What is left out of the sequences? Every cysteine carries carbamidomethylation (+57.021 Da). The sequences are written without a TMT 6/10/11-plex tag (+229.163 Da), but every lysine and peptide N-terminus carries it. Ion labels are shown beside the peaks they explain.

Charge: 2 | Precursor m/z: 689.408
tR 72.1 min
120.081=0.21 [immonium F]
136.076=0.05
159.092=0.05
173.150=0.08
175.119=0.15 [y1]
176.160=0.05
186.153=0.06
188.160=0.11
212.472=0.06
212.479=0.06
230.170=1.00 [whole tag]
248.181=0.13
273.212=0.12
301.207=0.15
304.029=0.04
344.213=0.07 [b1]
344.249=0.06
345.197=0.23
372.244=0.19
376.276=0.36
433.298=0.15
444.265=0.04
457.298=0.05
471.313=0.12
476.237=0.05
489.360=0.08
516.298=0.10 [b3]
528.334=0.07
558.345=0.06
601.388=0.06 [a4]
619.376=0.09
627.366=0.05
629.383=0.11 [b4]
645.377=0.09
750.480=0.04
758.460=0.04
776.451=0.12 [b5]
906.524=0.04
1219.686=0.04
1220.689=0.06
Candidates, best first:
* NTAIFINISR - 0.99
Modifications: only the fixed ones; Explained intensity: 39%; Precursor neutral mass: 1376.801 Da; Order not fixed by the main ion series: T2-A3, I6-S9

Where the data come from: The analysed material came from Mus musculus. Recorded for this sample: material: liver. Digestion: trypsin. Instrument: Q Exactive HF.